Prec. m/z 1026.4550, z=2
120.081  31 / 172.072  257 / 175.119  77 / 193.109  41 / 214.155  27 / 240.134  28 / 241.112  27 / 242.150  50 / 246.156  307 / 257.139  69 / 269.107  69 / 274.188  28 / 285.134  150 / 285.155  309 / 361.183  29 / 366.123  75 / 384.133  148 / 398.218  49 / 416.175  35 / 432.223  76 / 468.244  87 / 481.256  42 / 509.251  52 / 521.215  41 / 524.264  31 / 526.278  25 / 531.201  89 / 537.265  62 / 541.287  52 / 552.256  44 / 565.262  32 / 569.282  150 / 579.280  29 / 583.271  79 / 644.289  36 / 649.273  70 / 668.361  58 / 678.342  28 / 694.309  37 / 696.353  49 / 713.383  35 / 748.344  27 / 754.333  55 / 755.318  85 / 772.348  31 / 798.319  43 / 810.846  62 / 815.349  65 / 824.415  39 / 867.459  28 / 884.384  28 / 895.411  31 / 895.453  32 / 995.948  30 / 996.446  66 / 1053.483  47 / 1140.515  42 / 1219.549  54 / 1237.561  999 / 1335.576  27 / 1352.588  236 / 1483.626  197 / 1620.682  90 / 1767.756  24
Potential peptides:
1. (+43.01)-QLFHMDPSGTFVQC(+57.02)DAR (confidence 0.99)
PTMs: carbamylation on the N-terminus and carbamidomethylation on C14 | Chemical formula: C87H130N26O28S2 | Matched intensity: 76% | Organism: Homo sapiens | Neutral mass: 2050.895 Da
Peaks accounted for:
ion	m/z
y1+ +R	175.119
y2+ +A	246.156
y3+ +D	361.183
y4+ +C(+57.02)	521.215
y5+ +Q	649.273
y6+ +V	748.344
y7+ +F	895.411
y8+ +T	996.446
y9+ +G	1053.483
y10+ +S	1140.515
y11+ +P	1237.561
y12+ +D	1352.588
y13+ +M	1483.626
y14+ +H	1620.682
y14++	810.846
y15+ +F	1767.756
y15++	884.384
b1+ +(+43.01)-Q	172.072
b2+ +L	285.155
b3+ +F	432.223
b4+ +H	569.282
b6+ +MD	815.349
y11-H2O+	1219.549
b4-NH3+	552.256
b6-NH3+	798.319
a4+	541.287
int. HM-CO	241.112
int. FH-CO	257.139
int. HM	269.107
int. FH	285.134
int. HMD	384.133
int. LFH	398.218
int. FHM	416.175
int. FHMD	531.201
imm. F	120.081

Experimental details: The sample material stems from Homo sapiens. Recorded for this sample: clinical group: histologically normal; time: adult; material: CD4+ T cells; extract: basic reversed-phase peptide fractionation; method: basic reversed-phase fractionation, LTQ Orbitrap Elite; fraction: 19. MS2 fragmentation method: HCD.